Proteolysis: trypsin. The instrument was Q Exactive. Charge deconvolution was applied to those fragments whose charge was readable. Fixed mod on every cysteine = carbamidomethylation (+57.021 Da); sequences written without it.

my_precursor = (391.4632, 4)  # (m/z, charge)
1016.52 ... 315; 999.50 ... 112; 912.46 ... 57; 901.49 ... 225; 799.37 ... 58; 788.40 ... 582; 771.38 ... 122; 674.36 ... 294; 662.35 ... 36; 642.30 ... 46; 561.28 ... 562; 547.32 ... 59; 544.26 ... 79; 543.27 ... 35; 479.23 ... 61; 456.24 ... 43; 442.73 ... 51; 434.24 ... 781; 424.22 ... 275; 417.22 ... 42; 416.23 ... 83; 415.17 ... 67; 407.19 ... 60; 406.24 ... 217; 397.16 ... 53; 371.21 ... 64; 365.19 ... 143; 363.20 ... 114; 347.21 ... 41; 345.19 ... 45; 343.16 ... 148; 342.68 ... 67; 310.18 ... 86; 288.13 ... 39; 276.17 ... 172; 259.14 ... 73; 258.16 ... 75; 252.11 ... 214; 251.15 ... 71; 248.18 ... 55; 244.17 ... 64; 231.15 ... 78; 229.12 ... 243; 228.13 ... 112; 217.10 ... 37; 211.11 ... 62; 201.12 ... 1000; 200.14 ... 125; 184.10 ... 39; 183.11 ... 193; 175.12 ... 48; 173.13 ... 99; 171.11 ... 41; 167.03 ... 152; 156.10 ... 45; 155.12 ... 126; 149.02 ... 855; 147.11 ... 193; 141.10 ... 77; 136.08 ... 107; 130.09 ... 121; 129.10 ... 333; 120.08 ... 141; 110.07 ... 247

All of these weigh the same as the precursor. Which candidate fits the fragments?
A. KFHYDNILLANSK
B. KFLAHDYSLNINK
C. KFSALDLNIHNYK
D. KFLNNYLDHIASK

Select C (KFSALDLNIHNYK).

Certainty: very high
Fragment assignments: 110.07 is imm(H), 120.08 is imm(F), 129.10 is y1-H2O, 130.09 is y1-NH3, 136.08 is imm(Y), 147.11 is y1, 200.14 is int. LN-CO, 201.12 is int. LD-CO, 228.13 is int. LN, 229.12 is int. LD, 248.18 is a2, 251.15 is int. IH, 252.11 is int. HN, 258.16 is b2-H2O, 259.14 is b2-NH3, 276.17 is b2, 310.18 is y2, 343.16 is int. DLN, 345.19 is b3-H2O, 363.20 is b3, 365.19 is int. NIH, 406.24 is a4, 407.19 is y3-NH3, 415.17 is int. HNY, 416.23 is b4-H2O, 417.22 is b4-NH3, 424.22 is y3, 434.24 is b4, 442.73 is y7-NH3^2+, 479.23 is int. NIHN, 543.27 is y4-H2O, 544.26 is y4-NH3, 547.32 is b5, 561.28 is y4, 662.35 is b6, 674.36 is y5, 771.38 is y6-NH3, 788.40 is y6, 901.49 is y7, 999.50 is y8-NH3, 1016.52 is y8